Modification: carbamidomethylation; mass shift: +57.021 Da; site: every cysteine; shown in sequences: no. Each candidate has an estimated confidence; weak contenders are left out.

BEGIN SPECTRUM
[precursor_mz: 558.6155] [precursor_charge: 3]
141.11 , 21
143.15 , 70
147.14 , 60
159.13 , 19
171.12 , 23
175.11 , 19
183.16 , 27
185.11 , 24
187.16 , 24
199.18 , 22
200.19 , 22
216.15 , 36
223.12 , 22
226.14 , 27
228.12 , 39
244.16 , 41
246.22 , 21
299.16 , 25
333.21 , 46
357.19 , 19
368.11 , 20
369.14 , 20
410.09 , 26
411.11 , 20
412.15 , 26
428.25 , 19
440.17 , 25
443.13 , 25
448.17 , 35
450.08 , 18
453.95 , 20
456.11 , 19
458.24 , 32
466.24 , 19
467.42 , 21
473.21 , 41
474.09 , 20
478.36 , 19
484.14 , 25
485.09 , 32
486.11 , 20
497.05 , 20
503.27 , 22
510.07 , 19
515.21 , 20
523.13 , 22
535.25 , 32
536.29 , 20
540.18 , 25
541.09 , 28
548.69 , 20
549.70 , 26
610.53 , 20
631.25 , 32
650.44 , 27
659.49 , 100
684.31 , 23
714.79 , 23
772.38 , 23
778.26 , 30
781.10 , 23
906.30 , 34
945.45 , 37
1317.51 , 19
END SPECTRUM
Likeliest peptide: INEPSNLKNESN(+0.98)SVK
Conf.: 98%
Calculated monoisotopic mass: 1672.8268 Da | Precursor error: -1.3 ppm | Explained intensity: 34% | Cleavages seen: 11 of 14 | Precursor neutral mass: 1672.825 Da
Matched peaks: 147.14: y1, 246.22: y2, 333.21: y3, 448.17: y4, 535.25: y5, 778.26: y7, 906.30: y8, 453.95: y8++, 1317.51: y12, 659.49: y12++, 781.10: y14++, 228.12: b2, 357.19: b3, 541.09: b5, 650.44: y12-H2O++, 523.13: b5-H2O, 200.19: a2, 714.79: b13++ or y13-H2O++

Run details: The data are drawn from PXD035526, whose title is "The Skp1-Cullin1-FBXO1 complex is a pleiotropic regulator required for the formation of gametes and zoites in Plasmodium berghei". The sample was prepared from Plasmodium berghei anka. The sample: strain: ANKA; extract: anti-HA co-immunoprecipitation. Low-resolution MS/MS; allow 0.5 m/z on fragment masses.